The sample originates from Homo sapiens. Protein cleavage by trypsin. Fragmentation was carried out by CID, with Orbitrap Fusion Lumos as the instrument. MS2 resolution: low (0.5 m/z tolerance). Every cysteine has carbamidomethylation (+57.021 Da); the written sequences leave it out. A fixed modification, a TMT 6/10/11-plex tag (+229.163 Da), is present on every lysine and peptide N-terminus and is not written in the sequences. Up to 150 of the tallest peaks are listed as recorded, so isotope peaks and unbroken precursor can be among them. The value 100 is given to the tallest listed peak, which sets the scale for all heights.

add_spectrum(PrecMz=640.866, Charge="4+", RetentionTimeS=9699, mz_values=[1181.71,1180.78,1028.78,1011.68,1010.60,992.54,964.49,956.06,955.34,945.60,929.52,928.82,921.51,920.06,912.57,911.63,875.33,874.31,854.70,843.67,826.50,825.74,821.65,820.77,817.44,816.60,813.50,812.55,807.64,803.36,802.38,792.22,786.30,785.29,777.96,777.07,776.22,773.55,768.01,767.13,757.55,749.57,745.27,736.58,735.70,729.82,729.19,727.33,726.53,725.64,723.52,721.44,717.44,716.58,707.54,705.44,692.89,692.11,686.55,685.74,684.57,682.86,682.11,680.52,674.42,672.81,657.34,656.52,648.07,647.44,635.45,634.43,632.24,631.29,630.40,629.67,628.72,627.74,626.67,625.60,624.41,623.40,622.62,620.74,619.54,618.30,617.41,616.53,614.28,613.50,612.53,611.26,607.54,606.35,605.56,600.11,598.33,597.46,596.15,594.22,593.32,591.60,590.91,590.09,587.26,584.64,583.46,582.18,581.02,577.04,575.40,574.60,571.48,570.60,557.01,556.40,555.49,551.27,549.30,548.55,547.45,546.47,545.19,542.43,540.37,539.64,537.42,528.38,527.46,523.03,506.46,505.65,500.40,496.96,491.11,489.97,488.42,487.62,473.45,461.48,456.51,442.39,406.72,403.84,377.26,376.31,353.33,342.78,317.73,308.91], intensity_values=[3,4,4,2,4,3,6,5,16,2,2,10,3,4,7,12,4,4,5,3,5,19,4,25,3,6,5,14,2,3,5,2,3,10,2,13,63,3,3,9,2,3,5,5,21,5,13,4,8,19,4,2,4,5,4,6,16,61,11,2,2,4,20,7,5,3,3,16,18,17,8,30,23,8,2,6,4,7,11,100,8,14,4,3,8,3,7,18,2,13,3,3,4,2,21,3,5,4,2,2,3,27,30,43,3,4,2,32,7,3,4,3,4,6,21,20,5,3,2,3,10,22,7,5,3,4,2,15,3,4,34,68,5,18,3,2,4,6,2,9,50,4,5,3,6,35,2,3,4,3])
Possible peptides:
1. LVLEQVVTSIASVADTAEEK [0.99]
Modified residues: only the fixed ones
Elemental formula: C107[13C]8H196N24[15N]2O38
Calculated mass: 2559.4413 Da
Matched intensity: 52%
Cleavages seen: 16 of 19
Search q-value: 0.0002
Neutral mass: 2559.435 Da
Order taken from the database: L1-V2, V7-T8, D15-T16
Fragment matches:
376.31	y(1)
505.65	y(2)
634.43	y(3)
705.44	y(4)
921.51	y(6)
461.48	y(6)^2+
496.96	y(7)^2+
546.47	y(8)^2+
590.09	y(9)^2+
625.60	y(10)^2+
682.11	y(11)^2+
725.64	y(12)^2+
825.74	y(14)^2+
442.39	b(2)
555.49	b(3)
684.57	b(4)
812.55	b(5)
911.63	b(6)
456.51	b(6)^2+
692.11	b(11)^2+
735.70	b(12)^2+
785.29	b(13)^2+
820.77	b(14)^2+
928.82	b(16)^2+
767.13	y(13)-18^2+
647.44	b(10)-18^2+
955.34	b(17)-18^2+
616.53	y(10)-18^2+ or y(3)-18
656.52	b(10)^2+ or a(4)
776.22	y(13)^2+ or b(13)-18^2+
377.26	y(1) 13C
635.45	y(3) 13C
813.50	b(5) 13C
912.57	b(6) 13C